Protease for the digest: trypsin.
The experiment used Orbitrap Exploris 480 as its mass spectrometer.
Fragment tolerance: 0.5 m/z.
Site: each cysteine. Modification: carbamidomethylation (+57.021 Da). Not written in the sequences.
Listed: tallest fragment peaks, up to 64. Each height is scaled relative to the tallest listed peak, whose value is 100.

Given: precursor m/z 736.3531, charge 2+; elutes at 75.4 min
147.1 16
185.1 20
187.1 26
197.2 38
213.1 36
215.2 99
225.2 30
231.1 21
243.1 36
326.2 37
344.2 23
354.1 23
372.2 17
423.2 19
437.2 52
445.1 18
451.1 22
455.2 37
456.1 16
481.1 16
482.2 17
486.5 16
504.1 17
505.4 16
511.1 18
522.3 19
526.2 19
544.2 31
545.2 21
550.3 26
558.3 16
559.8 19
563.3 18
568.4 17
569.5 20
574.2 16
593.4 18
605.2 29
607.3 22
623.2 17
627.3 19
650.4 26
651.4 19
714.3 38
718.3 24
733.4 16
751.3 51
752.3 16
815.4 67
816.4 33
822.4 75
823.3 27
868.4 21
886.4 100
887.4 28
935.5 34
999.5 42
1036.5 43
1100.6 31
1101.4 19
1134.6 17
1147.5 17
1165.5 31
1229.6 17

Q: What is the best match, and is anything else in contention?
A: ELETLATSGM[Oxidation]FEK
ID confidence: very high, 99%
Other contenders: none found

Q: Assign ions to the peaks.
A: 147.1 y1 | 215.2 a2 | 225.2 b2-H2O | 243.1 b2 | 344.2 a3 | 354.1 b3-H2O | 372.2 b3 | 423.2 y3 | 455.2 b4-H2O | 558.3 a5 | 568.4 b5-H2O | 627.3 y5 | 714.3 y6 | 815.4 y7 | 816.4 y7 isotope | 868.4 y8-H2O | 886.4 y8 | 887.4 y8 isotope | 999.5 y9 | 1100.6 y10 | 1101.4 y10 isotope | 1229.6 y11

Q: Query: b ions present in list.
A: b2 and b3.

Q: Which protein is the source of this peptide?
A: Uncharacterized protein (A0A3Q7HX94), residues 178 to 190.